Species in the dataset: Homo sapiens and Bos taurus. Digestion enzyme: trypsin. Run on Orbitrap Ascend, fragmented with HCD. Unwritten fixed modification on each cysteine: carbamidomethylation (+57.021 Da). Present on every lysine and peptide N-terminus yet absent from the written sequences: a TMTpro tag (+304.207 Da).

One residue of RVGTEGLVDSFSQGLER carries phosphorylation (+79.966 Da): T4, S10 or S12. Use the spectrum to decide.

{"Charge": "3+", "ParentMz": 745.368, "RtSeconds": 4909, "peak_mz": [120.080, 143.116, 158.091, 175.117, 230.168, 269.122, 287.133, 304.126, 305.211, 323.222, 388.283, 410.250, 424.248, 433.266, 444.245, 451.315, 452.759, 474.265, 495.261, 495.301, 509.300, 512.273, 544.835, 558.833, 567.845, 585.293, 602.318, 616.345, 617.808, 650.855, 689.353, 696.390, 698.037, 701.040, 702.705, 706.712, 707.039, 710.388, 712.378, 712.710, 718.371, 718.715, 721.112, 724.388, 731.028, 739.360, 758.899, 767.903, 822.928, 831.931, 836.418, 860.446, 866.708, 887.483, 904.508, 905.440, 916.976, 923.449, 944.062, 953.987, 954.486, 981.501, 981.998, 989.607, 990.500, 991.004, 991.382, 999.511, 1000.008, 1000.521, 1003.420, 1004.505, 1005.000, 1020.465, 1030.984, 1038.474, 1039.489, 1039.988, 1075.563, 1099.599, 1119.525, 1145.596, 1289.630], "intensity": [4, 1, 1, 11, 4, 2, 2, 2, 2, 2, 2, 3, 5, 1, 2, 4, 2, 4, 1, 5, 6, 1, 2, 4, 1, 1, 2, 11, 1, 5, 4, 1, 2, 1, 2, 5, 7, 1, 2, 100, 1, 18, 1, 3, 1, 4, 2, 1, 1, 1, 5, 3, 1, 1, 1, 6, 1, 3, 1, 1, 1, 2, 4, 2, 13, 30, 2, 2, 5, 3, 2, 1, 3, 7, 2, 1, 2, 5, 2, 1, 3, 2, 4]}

The ions y(6) at 689.353 and y(7) at 836.418 fit S10 and not S12. b(5)++ at 424.248, b(7)++ at 509.300 and b(9)++ at 616.345 will fit S10 but will not fit T4. S10 is the site: RVGTEGLVDS[Phospho]FSQGLER.

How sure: 99%
What each peak is:
ion	m/z
y(1)	175.12
y(4)	474.27
y(5)	602.32
y(6)	689.35
y(7)	836.42
y(8)	1003.42
b(5)++	424.25
b(6)	904.51
b(6)++	452.76
b(7)++	509.30
b(8)++	558.83
b(9)++	616.35
y(1)-NH3	158.09
y(2)-NH3	287.13
y(5)-NH3	585.29
y(8)-H3PO4	905.44
y(9)-H3PO4	1020.47
y(10)-H3PO4	1119.53
y(12)-H3PO4	1289.63
b(6)-NH3	887.48
b(6)-NH3++	444.25
b(10)-H3PO4++	650.86
b(11)-H3PO4++	724.39
b(12)-H3PO4++	767.90
b(13)-H3PO4++	831.93
b(14)-H3PO4++	860.45
b(16)-H3PO4++	981.50
prec-H3PO4+++	712.71
prec-H2O+++	739.36
imm. F	120.08
cleaved tag	305.21
b(16)-H3PO4++ 13C	982.00